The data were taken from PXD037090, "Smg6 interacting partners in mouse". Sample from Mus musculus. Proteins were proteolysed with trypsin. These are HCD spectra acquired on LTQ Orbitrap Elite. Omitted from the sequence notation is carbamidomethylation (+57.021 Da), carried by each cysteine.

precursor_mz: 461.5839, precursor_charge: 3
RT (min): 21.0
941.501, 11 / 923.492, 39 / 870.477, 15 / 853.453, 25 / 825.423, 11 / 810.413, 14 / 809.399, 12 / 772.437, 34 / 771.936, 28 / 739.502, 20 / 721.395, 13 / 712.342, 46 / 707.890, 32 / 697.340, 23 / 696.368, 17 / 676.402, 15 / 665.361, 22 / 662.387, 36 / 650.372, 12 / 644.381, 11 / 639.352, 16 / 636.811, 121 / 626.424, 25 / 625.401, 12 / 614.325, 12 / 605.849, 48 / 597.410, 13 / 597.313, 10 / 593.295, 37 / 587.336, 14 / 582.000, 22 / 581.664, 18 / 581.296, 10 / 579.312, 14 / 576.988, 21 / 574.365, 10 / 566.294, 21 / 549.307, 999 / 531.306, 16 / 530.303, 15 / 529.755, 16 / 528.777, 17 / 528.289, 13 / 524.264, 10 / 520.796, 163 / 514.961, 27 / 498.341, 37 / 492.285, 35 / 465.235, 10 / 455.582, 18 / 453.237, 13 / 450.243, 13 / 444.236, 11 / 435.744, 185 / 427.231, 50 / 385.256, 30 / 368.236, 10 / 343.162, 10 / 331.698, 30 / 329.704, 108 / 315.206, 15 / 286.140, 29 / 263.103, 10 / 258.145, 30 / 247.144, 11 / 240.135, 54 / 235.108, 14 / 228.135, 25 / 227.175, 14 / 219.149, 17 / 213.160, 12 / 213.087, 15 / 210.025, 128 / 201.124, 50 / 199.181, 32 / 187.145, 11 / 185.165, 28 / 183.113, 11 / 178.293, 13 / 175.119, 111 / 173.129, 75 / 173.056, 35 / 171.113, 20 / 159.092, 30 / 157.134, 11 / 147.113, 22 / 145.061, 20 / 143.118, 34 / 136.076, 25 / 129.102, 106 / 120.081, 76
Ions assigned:
- 143.118: internal-GL-CO
- 145.061: a2
- 171.113: internal-GL
- 173.056: b2
- 175.119: y1
- 185.165: internal-IV-CO
- 213.087: internal-PD
- 213.160: internal-IV
- 228.135: internal-GLG
- 258.145: a3
- 286.140: b3
- 329.704: y5++
- 343.162: b4
- 427.231: y7-NH3++
- 435.744: y7++
- 455.582: parent-H2O+++
- 492.285: y8++
- 520.796: y9++
- 528.289: y4-NH3
- 549.307: y10++
- 605.849: y11++
- 696.368: internal-PDIVRD
- 853.453: y7-NH3
- 870.477: y7
Candidate sequences:
1. DGLGGLPDIVRDR (99%)
Molecular formula: C58H99N19O20
Monoisotopic mass: 1381.7314 Da
Share of listed intensity explained: 54%
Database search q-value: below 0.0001
Protein match: Ubiquitin carboxyl-terminal hydrolase 5 (Usp5, P56399)
Taxon: Mus musculus
Order not fixed by the main ion series: D1-G2, P7-D8, I9-D12